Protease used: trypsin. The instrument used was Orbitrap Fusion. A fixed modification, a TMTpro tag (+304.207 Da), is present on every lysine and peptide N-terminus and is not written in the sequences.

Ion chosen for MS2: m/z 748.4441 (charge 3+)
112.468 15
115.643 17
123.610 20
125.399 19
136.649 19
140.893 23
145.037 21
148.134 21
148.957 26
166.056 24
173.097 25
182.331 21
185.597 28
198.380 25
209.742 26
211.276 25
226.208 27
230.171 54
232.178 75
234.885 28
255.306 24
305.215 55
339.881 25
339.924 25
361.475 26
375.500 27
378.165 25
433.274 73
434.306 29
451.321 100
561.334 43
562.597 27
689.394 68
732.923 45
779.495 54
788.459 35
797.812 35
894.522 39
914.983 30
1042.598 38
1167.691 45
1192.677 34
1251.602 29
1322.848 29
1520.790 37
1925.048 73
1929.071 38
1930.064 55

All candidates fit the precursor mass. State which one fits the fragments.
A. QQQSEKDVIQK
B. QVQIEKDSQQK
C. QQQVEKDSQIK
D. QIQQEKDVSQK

Final answer: C, QQQVEKDSQIK.

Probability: 0.99
Peak identities:
| m/z | ion |
|---|---|
| 451.321 | y1 |
| 433.274 | b1 |
| 689.394 | b3 |
| 305.215 | intact tag |
| 779.495 | y4 |
| 732.923 | b7^2 |
| 561.334 | b2 |
| 894.522 | y5 |
| 788.459 | b4 |